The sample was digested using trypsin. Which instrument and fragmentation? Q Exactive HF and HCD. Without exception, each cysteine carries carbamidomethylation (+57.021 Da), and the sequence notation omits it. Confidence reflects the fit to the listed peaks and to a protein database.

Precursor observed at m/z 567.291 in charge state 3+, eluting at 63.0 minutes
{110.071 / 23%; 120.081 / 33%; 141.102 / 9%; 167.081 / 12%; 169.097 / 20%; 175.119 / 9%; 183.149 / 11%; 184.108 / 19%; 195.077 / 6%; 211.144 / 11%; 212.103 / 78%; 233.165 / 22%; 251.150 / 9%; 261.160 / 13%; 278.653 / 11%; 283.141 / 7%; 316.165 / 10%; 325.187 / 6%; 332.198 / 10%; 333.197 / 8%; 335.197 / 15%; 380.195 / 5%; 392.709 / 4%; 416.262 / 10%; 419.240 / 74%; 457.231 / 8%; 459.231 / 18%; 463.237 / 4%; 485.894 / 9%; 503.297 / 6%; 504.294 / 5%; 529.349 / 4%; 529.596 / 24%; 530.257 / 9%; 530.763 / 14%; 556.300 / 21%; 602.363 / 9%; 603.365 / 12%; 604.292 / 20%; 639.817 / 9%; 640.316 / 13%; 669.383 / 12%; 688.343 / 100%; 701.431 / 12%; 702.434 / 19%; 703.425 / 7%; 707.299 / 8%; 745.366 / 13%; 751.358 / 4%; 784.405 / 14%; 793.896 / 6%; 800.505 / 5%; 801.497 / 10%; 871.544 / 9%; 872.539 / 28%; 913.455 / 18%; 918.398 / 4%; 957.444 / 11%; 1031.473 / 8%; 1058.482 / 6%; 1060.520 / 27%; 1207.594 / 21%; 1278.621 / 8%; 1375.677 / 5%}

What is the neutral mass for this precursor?
Computed: 1698.851 Da. Method: (m/z − 1.00728) × 3.

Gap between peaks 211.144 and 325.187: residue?
Peak-to-peak difference 114.043; matches asparagine (N), residue mass 114.043.

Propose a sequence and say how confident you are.
IPNPAFFEDLHPFR - confident

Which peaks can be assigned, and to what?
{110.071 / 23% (H immonium); 120.081 / 33% (F immonium); 141.102 / 9% (internal-PA-CO); 167.081 / 12% (?); 169.097 / 20% (internal-PA); 175.119 / 9% (y1); 183.149 / 11% (a2); 184.108 / 19% (internal-PN-CO); 195.077 / 6% (?); 211.144 / 11% (b2); 212.103 / 78% (internal-PN); 233.165 / 22% (?); 251.150 / 9% (internal-LH); 261.160 / 13% (?); 278.653 / 11% (y4++); 283.141 / 7% (internal-NPA); 316.165 / 10% (internal-PAF); 325.187 / 6% (b3); 332.198 / 10% (?); 333.197 / 8% (?); 335.197 / 15% (y5++); 380.195 / 5% (internal-PNPA); 392.709 / 4% (y6++); 416.262 / 10% (?); 419.240 / 74% (y3); 457.231 / 8% (y7++); 459.231 / 18% (y11+++); 463.237 / 4% (internal-PAFF); 485.894 / 9% (?); 503.297 / 6% (?); 504.294 / 5% (?); 529.349 / 4% (?); 529.596 / 24% (y13+++); 530.257 / 9% (?); 530.763 / 14% (y8++); 556.300 / 21% (y4); 602.363 / 9% (?); 603.365 / 12% (?); 604.292 / 20% (y9++); 639.817 / 9% (y10++); 640.316 / 13% (y10++ 13C); 669.383 / 12% (y5); 688.343 / 100% (y11++); 701.431 / 12% (?); 702.434 / 19% (?); 703.425 / 7% (?); 707.299 / 8% (internal-PAFFED); 745.366 / 13% (y12++); 751.358 / 4% (?); 784.405 / 14% (y6); 793.896 / 6% (y13++); 800.505 / 5% (?); 801.497 / 10% (?); 871.544 / 9% (?); 872.539 / 28% (?); 913.455 / 18% (y7); 918.398 / 4% (?); 957.444 / 11% (?); 1031.473 / 8% (b9); 1058.482 / 6% (?); 1060.520 / 27% (y8); 1207.594 / 21% (y9); 1278.621 / 8% (y10); 1375.677 / 5% (y11)}
Apparently also in the isolation window: FLAVVVSALGR, charge 2, m/z 566.35; its peaks: 261.16 (b2), 332.20 (b3), 416.26 (y4), 503.30 (y5), 602.36 (y6), 701.43 (y7)